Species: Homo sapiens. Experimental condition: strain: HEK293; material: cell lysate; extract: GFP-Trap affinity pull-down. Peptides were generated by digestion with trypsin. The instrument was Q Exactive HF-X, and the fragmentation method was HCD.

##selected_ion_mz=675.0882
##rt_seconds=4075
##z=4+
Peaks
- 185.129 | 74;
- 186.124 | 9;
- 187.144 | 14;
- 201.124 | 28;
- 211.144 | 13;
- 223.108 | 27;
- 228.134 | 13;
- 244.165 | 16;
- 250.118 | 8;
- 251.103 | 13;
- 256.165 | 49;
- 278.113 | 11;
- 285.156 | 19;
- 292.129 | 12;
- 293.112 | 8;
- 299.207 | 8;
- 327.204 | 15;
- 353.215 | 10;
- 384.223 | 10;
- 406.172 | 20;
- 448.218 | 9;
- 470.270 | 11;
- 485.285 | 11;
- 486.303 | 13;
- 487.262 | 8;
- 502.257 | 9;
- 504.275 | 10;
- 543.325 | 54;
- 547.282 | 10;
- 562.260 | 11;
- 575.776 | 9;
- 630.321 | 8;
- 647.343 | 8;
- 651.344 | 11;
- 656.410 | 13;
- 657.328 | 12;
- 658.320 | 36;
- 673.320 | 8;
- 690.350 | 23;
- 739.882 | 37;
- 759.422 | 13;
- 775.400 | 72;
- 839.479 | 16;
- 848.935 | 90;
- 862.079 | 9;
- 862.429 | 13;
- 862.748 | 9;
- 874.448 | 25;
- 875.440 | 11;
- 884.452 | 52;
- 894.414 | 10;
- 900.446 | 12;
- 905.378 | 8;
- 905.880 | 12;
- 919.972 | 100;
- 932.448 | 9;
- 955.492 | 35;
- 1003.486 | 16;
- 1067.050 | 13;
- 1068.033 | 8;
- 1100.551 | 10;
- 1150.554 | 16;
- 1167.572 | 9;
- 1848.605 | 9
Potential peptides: {"ISYSNPVRQPLYEFEDCLGGGKPK": 0.99}
Theoretical neutral mass: 2696.3268 Da; Precursor mass error: -1.2 ppm; Intensity explained: 23%; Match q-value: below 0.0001; Species: Homo sapiens; Observed mass: 2696.324 Da; Residues the ladder does not order: S4-N5, P6-E13, G20-K22, P23-K24
Peak annotations: [(201.124, "b2"), (228.134, "internal LGG"), (244.165, "y2"), (285.156, "internal LGGG"), (486.303, "y5"), (502.257, "y10^2"), (543.325, "y6"), (575.776, "y11^2"), (656.410, "y7"), (759.422, "y8"), (862.079, "y23^3"), (874.448, "y9"), (900.446, "b8-NH3"), (1003.486, "y10"), (1067.050, "y19^2"), (1150.554, "y11"), (1167.572, "y21^2")]